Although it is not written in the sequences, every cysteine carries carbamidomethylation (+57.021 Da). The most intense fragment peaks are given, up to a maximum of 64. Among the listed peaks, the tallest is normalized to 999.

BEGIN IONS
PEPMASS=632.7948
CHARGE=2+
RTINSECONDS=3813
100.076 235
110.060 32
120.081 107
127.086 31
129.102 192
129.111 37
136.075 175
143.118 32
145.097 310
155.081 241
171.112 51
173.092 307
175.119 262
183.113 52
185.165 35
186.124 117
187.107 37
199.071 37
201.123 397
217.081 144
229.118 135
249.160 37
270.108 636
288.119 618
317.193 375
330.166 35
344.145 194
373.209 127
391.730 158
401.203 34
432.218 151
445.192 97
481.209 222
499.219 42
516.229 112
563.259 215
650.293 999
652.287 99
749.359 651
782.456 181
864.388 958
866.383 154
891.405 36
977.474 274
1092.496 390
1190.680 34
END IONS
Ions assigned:
y1 +R 175.119
y6 749.359
y7 +D 864.388
y8 +L 977.474
b3 +AES 288.119
b4 +L 401.203
b5 +D 516.229
b3-H2O 270.108
a2 173.092
a4 373.209
internal-ESL 330.166
internal-LDD 344.145
internal-ESLD 445.192
Suggested sequence: AESLDDQMLSR 0.90
Modifications: none
Precursor error: -1.2 ppm
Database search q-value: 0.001
Protein: FYVE, RhoGEF and PH domain-containing protein 6 (FGD6, Q6ZV73)
Position in protein: 719-729
Organism: Homo sapiens
Neutral mass: 1263.575 Da

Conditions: The sample was taken from Homo sapiens. The enzyme used for digestion was trypsin. Instrument = Q Exactive HF; fragmentation = HCD.